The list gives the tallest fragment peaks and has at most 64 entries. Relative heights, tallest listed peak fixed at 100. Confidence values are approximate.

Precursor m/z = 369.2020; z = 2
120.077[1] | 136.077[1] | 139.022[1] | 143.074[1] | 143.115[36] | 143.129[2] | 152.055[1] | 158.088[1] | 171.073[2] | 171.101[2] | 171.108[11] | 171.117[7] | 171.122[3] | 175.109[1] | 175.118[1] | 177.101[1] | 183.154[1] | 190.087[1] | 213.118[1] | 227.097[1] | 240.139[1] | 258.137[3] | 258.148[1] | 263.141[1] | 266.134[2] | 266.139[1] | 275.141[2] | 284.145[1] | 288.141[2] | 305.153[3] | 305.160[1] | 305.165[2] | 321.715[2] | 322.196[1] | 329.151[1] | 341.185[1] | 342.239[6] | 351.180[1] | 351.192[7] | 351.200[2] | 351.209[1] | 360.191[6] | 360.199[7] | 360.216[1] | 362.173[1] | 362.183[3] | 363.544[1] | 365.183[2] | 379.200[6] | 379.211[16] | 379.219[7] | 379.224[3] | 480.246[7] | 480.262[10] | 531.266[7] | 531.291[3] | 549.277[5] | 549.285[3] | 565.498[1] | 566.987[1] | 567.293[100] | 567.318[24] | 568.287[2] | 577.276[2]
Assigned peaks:
567.293,y5
143.115,a2
379.211,y3
480.262,y4
360.199,parent-H2O^2
549.277,y5-H2O
362.183,y3-NH3
275.141,y5-H2O^2
175.118,y1
240.139,b3-H2O
258.148,b3
284.145,y5^2
305.160,y2-NH3
341.185,b4-H2O
Assignment: GISTGFR
Confidence: highly likely, 85%
Could also be: another sequence or form, less likely, 15%
PTMs: none | Chemical formula: C32H52N10O10 | Calculated monoisotopic mass: 736.3868 Da | Mass error: +3.6 ppm | Matched intensity: 54% | Backbone bonds with an ion: 4 of 6 | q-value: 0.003 | Source protein: CR057 protein (CHLRE_03g172300v5, Q84X74) | Organism: Chlamydomonas reinhardtii | Measured neutral mass: 736.389 Da

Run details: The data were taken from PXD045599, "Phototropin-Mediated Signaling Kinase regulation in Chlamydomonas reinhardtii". Sample: Chlamydomonas reinhardtii. The peptides result from digestion with trypsin. Run on TripleTOF 5600.